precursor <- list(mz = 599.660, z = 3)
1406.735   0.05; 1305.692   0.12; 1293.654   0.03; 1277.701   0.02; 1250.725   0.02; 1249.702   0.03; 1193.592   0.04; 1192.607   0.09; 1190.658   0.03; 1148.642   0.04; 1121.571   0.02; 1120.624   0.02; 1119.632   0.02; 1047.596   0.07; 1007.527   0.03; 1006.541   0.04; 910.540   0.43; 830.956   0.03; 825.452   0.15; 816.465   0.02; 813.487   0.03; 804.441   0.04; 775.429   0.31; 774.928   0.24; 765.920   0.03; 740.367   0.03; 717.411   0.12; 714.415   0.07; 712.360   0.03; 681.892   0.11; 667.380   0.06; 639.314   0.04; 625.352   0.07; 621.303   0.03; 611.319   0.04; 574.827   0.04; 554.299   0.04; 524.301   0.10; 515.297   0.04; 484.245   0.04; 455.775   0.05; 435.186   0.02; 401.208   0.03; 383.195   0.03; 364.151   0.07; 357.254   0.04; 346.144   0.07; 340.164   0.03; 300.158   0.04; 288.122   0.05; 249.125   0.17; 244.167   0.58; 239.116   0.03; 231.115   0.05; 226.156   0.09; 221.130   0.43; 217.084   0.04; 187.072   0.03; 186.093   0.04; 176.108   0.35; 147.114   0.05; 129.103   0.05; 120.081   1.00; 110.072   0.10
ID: FTN(+0.98)ALTTHPVTGQALPK
Certainty: 99%
Alternatives: none found
Mods: deamidation on N3
Molecular formula: C81H129N21O25
Monoisotopic mass: 1795.9468 Da
Explained intensity: 79%
Bonds covered: 13 of 16
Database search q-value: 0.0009
From protein: Aldehyde ferredoxin oxidoreductase (C3Y92_00790, A0A4V0YQC8)
Position in protein: 226-242
Observed mass: 1795.958 Da
Order taken from the database: T11-A14
Fragment annotation:
mz,ion
110.072,H immonium
120.081,F immonium
129.103,y1-H2O
147.114,y1
187.072,internal-N(+0.98)A
217.084,internal-TN(+0.98)
221.130,a2
226.156,y2-H2O
231.115,b2-H2O
239.116,internal-TH
244.167,y2
249.125,b2
288.122,internal-TN(+0.98)A
300.158,internal-N(+0.98)AL
340.164,internal-TTH
346.144,b3-H2O
357.254,y3
364.151,b3
435.186,b4
455.775,y9²⁺
515.297,y10-H2O²⁺
524.301,y10²⁺
554.299,internal-PVTGQA
574.827,y11²⁺
625.352,y12²⁺
681.892,y13²⁺
712.360,b14-NH3²⁺
714.415,y7
717.411,y14²⁺
765.920,y15-H2O²⁺
774.928,y15²⁺
775.429,y15²⁺ isotope
813.487,y8
825.452,y16²⁺
910.540,y9
1047.596,y10
1148.642,y11
1249.702,y12

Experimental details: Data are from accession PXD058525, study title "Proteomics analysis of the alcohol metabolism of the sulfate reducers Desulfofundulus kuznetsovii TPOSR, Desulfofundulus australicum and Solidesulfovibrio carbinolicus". Peptides were generated by digestion with trypsin. Acquired on Orbitrap Exploris 480 with HCD.